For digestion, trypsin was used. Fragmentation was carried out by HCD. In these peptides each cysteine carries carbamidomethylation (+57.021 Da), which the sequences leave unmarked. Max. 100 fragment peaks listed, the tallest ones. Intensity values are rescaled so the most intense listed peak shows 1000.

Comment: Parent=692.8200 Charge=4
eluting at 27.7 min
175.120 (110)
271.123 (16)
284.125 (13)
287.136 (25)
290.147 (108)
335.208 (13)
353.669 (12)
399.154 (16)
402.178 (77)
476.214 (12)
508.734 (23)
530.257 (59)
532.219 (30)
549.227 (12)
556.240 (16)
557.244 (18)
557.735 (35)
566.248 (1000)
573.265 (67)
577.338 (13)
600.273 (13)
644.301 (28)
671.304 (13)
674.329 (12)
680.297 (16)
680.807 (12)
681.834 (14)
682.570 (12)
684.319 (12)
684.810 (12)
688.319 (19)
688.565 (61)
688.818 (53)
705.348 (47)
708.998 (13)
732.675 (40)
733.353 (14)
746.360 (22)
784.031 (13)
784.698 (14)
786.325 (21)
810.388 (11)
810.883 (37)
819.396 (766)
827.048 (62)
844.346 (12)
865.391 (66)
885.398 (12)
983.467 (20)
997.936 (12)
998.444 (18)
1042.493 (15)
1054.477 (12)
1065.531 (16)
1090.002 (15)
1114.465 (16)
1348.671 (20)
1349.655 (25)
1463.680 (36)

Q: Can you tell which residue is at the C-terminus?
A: R = arginine.

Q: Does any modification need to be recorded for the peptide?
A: None to report.

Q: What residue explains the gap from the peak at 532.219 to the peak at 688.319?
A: The gap is 156.100, which matches arginine (R), residue mass 156.101.

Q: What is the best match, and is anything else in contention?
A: MREDRDVNDPMPNRGGNGLAPGEDR
Assignment confidence: probable, 90%

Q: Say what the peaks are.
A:
ion	m/z
y1	175.120
y2	290.147
y4	476.214
y5	573.265
y5^2	287.136
y6	644.301
y11	1042.493
y14^2	705.348
y16^2	819.396
y19^2	983.467
y21^3	746.360
y22^3	784.698
b4	532.219
b5	688.319
b6^2	402.178
b8^2	508.734
b9^2	566.248
b11^2	680.297
b18^3	671.304
b19^3	708.998
b20^3	732.675
b22^3	784.031
b23^3	827.048
b24^3	865.391
y5-NH3	556.240
y16-H2O^2	810.388
y16-NH3^2	810.883
b2-NH3	271.123
b6-NH3	786.325
b7-NH3	885.398
b8-H2O	998.444
b9-NH3	1114.465
b9-H2O^2	557.244
b9-NH3^2	557.735
b18-NH3^2	997.936
b19-NH3^2	1054.477
b20-NH3^2	1090.002
parent-NH3^4	688.565
int. PGE	284.125
int. PGED	399.154
parent-NH3^4 13C	688.818

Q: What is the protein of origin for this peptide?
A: N-acetylgalactosaminyltransferase 7 (GALNT7, Q86SF2), residues 41 to 65.